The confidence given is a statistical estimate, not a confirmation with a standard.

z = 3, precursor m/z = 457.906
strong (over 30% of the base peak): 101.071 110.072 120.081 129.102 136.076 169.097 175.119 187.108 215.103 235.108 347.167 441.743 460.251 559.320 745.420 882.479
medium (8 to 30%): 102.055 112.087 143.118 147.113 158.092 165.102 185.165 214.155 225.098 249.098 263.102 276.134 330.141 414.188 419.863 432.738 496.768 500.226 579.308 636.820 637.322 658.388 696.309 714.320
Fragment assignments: 175.119: y1 +R; 347.167: y3 +GD; 460.251: y4 +I; 559.320: y5 +V; 658.388: y6 +V; 745.420: y7 +S; 882.479: y8 +H; 441.743: y8^2+; 579.308: y10^2+ +FQ; 636.820: y11^2+ +D; 215.103: b2 +VD; 714.320: b6; 158.092: y1-NH3; 330.141: y3-NH3; 432.738: y8-H2O^2+; 496.768: y9-H2O^2+; 696.309: b6-H2O; 187.108: a2; 225.098: HS internal; 235.108: DF-CO internal; 263.102: DF internal; 276.134: FQ internal; 500.226: FQHS internal; 101.071: imm Q; 110.072: imm H; 112.087: imm R-NH3; 120.081: imm F; 637.322: y11^2+ isotope
Leading candidate: VDFQHSVVIGDR 0.99
Elemental formula: C60H94N18O19
Calculated monoisotopic mass: 1370.6943 Da
Bonds covered: 9 of 11
Source protein: Histidine biosynthesis bifunctional protein HisB (hisB, B6EJ90)
Residues: 122-133
Order taken from the database: F3-Q4, G10-D11

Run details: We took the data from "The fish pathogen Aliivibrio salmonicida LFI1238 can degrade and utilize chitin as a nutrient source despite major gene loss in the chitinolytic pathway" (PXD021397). Material from Aliivibrio salmonicida LFI1238 was analysed. Experimental condition: strain: LFI1238; medium: minimal medium with 1% beta-chitin as sole carbon source; time: mid-exponential phase. The protein sample was treated with trypsin for digestion. Mass spectrometer: Q Exactive. Fragmentation method: HCD.